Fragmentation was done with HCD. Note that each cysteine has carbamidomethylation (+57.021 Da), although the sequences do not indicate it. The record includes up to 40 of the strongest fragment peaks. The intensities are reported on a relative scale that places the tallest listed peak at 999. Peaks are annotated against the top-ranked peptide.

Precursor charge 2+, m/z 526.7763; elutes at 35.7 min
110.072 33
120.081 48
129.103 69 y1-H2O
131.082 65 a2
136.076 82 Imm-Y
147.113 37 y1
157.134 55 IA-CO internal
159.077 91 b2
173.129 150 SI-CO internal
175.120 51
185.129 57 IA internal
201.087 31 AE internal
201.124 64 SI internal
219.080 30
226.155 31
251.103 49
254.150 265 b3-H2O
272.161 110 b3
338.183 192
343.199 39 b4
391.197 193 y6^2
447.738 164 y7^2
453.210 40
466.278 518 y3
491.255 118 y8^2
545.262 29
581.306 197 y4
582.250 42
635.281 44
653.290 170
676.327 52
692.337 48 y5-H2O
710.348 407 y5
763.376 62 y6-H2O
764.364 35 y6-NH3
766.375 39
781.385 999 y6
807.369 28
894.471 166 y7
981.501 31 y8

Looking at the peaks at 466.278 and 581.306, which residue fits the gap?
The residue matching the gap of 115.028 is aspartate (D), residue mass 115.027.

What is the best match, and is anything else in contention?
ASIAEDYRK (very high, 99%)

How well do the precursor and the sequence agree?
m/z calculated: 526.7722. Resulting error: +7.8 ppm.

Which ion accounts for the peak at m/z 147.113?
m/z 147.113 is assigned as y1, that is, the last residue (K), charge 1+.